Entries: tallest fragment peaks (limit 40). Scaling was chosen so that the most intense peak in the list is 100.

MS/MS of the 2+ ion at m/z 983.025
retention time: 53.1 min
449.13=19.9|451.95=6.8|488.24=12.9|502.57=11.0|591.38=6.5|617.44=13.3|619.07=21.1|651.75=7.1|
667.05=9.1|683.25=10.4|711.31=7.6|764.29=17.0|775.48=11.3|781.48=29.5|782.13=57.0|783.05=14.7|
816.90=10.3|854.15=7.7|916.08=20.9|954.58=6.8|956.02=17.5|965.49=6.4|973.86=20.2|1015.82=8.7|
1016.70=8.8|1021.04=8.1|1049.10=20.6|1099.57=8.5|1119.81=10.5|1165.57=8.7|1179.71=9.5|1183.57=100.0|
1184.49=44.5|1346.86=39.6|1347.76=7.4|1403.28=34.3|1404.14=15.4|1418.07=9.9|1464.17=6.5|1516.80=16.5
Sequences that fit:
1. AYVDLGYPAVADLDLLTR (prob. 99%)
Mods: none; Elemental formula: C90H141N21O28; Bonds covered: 6 of 17; Source protein: Uridine phosphorylase (C8U37_1287, A0A2T5I9H7); Residues: 120-137; Species: Trichococcus patagoniensis; Precursor neutral mass: 1964.035 Da; Order not fixed by the main ion series: A1-V3, P8-L13, D14-R18
Fragment annotation: 617.44 y5, 1183.57 y11, 1346.86 y12, 1403.28 y13, 1516.80 y14, 816.90 y15++, 449.13 b4, 619.07 b6, 782.13 b7, 1165.57 y11-H2O, 764.29 b7-H2O, 591.38 a6, 973.86 p-H2O++, 783.05 b7 isotope, 1184.49 y11 isotope, 1347.76 y12 isotope, 1404.14 y13 isotope

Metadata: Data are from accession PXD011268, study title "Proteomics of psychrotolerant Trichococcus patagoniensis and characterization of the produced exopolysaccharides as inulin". Material from Trichococcus patagoniensis was analysed. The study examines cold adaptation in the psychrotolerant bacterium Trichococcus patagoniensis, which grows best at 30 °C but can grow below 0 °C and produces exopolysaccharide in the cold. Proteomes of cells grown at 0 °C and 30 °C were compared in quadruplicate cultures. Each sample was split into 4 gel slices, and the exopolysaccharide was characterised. Sample details: strain: DSM 18806T; material: cells; treatment: growth at 30 °C; extract: French press lysate, in-gel tryptic digest; fraction: gel slice c. Protease used: trypsin. These are CID spectra acquired on LTQ Orbitrap. MS2 resolution: low (0.5 m/z tolerance).